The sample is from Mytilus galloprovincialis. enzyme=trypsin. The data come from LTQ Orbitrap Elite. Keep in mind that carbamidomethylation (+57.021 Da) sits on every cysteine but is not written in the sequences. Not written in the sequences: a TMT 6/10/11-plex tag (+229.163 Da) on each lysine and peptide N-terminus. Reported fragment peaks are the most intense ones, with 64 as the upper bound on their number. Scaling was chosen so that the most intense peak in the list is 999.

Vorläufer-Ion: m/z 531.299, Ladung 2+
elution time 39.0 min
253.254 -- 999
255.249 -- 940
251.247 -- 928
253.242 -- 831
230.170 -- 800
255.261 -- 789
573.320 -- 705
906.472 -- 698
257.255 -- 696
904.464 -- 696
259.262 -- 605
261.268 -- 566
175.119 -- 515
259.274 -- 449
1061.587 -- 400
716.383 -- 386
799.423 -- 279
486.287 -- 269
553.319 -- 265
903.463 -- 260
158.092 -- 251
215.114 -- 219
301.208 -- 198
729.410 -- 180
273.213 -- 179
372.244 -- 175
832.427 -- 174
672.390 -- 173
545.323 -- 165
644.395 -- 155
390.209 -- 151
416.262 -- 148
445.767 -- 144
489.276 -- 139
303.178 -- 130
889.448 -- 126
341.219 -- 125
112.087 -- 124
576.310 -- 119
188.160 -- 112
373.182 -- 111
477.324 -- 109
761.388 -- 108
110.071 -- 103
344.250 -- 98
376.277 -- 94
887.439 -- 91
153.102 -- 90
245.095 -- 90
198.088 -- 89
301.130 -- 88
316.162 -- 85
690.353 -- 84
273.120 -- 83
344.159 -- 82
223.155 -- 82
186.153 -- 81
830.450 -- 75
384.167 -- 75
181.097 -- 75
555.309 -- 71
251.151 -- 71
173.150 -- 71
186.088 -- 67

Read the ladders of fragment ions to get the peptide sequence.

At charge 2+, a precursor m/z of 531.299 gives a neutral mass of 1060.583 Da.

y ladder as read from the C-terminus, with water plus a proton (19.018) as the base:
y1 175.119: +156.101 = R
y(n) 390.209: +215.090 = a gap that fits N + T, or Q + S (order open)
y(n) 489.276: +99.067 = V
y(n) 576.310: +87.034 = S
y(n) 690.353: +114.043 = N
y(n) 761.388: +71.035 = A
Step from the final y ion to the whole peptide (MH+): 300.20 = A with the terminal +229.16

Take a proton (1.007) as the start and read the b series from the N-terminus:
b1 301.208: +300.201 = A with the terminal +229.16
b2 372.244: +71.036 = A
b3 486.287: +114.043 = N
b4 573.320: +87.033 = S
b5 672.390: +99.070 = V
b6 729.410: +57.020 = G
b7 830.450: +101.040 = T
Gap from the last b ion to MH+ - H2O: 213.13 = a gap that fits G + R, or N + V (order open)

Given the precursor mass, the b ion at 830.450 and the y ion at 175.119 break bonds that are 57.03 apart: G

Spectrum assigned to AANSVGTGR (calc. 1060.583 Da).

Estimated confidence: 99%
Labelled peaks: 175.119 [y1] | 390.209 [y4] | 489.276 [y5] | 576.310 [y6] | 690.353 [y7] | 761.388 [y8] | 301.208 [b1] | 372.244 [b2] | 486.287 [b3] | 573.320 [b4] | 672.390 [b5] | 729.410 [b6] | 830.450 [b7] | 158.092 [y1-NH3] | 215.114 [y2-NH3] | 316.162 [y3-NH3] | 373.182 [y4-NH3] | 555.309 [b4-H2O] | 273.213 [a1] | 344.250 [a2] | 545.323 [a4] | 644.395 [a5] | 1061.587 [p] | 273.120 [internal ANS] | 112.087 [immonium R-NH3] | 230.170 [intact tag]